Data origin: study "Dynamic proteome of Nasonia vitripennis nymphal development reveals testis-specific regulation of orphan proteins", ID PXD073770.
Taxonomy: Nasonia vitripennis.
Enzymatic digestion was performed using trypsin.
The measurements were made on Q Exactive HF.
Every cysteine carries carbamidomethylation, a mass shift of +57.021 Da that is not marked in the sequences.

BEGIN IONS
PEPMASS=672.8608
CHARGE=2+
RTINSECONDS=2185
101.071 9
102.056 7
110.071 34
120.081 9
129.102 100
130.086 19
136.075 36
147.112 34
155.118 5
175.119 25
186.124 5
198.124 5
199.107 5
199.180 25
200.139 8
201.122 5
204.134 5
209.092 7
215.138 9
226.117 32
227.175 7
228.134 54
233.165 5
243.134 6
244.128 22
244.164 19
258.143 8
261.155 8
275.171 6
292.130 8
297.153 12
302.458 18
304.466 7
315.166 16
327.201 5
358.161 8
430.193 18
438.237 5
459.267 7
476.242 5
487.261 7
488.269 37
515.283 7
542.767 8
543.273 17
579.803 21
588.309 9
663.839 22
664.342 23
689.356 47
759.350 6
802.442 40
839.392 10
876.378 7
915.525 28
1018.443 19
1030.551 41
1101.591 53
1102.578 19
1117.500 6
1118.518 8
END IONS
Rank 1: DKADLITENAVR (99%)
Matched intensity: 38%
Bond coverage: 8 of 11
Protein match: Anaphase-promoting complex subunit 4-like WD40 domain-containing protein (A0A7M7H8Y0)
Residues: 218-229
Precursor neutral mass: 1343.707 Da
Stretches of unproven order: D1-K2, N9-V11
Fragment annotation: imm(E) = 102.056; y1 = 175.119; b2-18 = 226.117; b2 = 244.128; b3-18 = 297.153; b3 = 315.166; b4 = 430.193; y4 = 459.267; a5 = 515.283; b5 = 543.273; y5 = 588.309; prec-17(2+) = 664.342; y6 = 689.356; y7 = 802.442; y8 = 915.525; y9 = 1030.551; y10 = 1101.591